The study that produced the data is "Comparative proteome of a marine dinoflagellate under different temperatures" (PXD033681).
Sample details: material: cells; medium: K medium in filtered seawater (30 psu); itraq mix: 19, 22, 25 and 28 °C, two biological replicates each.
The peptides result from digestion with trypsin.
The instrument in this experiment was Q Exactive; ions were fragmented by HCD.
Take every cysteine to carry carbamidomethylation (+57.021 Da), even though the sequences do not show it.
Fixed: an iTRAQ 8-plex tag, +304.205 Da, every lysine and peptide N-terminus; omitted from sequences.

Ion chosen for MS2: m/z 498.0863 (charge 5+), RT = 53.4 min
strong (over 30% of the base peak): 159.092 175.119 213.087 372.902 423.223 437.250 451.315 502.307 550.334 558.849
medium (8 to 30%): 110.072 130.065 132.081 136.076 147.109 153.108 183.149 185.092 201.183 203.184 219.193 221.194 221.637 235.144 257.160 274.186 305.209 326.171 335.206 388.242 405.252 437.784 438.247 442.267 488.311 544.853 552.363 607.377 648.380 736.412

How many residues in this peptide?
Peptide length = 15 residues.

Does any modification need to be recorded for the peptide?
None.

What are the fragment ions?
175.12 y1 +R; 274.19 y2 +V; 437.25 y3 +Y; 550.33 y4 +L; 736.41 y5 +W; 442.27 b1 +H; 221.64 b1++; 437.78 b2++ +K; 502.31 b3++ +E; 335.21 b3+++; 558.85 b4++ +L; 372.90 b4+++; 607.38 b5++ +P; 405.25 b5+++; 257.16 y2-NH3; 185.09 internal-DP-CO; 213.09 internal-DP; 326.17 internal-PLD; 423.22 internal-PPLD; 110.07 imm H; 136.08 imm Y; 159.09 imm W; 305.21 whole tag

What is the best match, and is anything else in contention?
HKELPPLDPDWLYVR (99%)

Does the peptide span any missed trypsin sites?
1; cleavage was missed after K2.

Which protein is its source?
40S ribosomal protein S19 (PCOR1329_LOCUS12747, A0ABN9QNJ9, Prorocentrum cordatum), residues 57 to 71 (shared; other genes: 2).